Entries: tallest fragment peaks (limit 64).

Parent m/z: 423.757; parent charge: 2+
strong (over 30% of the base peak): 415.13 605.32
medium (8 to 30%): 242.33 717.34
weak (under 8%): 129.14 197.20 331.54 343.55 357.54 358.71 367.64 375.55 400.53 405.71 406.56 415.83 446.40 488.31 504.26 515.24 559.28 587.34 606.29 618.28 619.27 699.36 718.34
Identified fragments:
- 504.26: y4+
- 605.32: y5+ +T
- 367.64: y6++ +K
- 242.33: b2+ +LK
- 587.34: y5-H2O+
- 415.13: precursor-H2O++
- 606.29: y5+ M+1
Matches:
1. LKTEVTR - moderate
2. IKTEVTR - very weak
The sequence fits with Ile and with Leu.
Measured neutral mass: 845.499 Da

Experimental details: The sample was obtained from Bemisia tabaci. The sample: material: whole adult insects; medium: cotton seedlings. Protease for the digest: trypsin. Spectra from LTQ Orbitrap Velos. MS2 resolution: low (0.5 m/z tolerance).